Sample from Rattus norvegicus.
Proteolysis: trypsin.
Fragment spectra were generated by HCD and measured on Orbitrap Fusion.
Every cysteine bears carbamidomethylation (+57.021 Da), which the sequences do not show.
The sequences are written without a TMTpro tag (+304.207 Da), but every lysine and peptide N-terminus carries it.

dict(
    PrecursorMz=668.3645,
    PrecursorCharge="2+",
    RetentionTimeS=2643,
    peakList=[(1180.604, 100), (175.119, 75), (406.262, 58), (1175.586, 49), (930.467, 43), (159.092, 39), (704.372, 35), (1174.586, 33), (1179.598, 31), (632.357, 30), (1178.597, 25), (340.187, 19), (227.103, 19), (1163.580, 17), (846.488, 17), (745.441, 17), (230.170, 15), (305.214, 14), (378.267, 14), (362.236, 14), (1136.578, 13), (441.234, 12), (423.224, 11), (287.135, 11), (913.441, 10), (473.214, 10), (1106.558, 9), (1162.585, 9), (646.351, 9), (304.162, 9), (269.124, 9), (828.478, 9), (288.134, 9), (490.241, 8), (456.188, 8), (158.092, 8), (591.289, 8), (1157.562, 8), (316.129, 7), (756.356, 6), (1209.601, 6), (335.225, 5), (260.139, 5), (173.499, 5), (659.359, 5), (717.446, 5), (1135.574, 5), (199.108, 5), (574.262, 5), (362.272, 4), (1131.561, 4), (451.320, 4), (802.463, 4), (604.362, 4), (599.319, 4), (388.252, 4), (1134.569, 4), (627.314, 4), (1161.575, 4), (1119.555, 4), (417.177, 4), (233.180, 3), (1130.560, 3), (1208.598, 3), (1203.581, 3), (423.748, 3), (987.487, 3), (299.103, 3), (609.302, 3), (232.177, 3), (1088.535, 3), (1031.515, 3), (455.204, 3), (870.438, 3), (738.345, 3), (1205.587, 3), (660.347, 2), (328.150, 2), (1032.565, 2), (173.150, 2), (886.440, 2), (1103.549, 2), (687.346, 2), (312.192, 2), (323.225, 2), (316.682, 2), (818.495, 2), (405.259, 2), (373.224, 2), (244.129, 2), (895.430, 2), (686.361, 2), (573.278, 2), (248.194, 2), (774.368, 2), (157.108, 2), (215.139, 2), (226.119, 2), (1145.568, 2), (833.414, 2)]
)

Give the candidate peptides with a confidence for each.
TPELTWER
Confidence: very high

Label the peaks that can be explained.
175.119 y1; 304.162 y2; 490.241 y3; 591.289 y4; 704.372 y5; 833.414 y6; 930.467 y7; 406.262 b1; 632.357 b3; 745.441 b4; 846.488 b5; 1032.565 b6; 157.108 y1-H2O; 158.092 y1-NH3; 287.135 y2-NH3; 473.214 y3-NH3; 573.278 y4-H2O; 574.262 y4-NH3; 686.361 y5-H2O; 687.346 y5-NH3; 913.441 y7-NH3; 828.478 b5-H2O; 378.267 a1; 604.362 a3; 717.446 a4; 818.495 a5; 659.359 precursor-H2O²⁺; 199.108 int. PE-CO; 215.139 int. LT; 227.103 int. PE; 260.139 int. TW-CO; 288.134 int. TW; 316.129 int. WE; 340.187 int. PEL; 417.177 int. TWE; 441.234 int. PELT; 627.314 int. PELTW; 756.356 int. PELTWE; 159.092 immonium W; 305.214 tag ion

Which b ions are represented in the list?
b1, b3, b4, b5 and b6.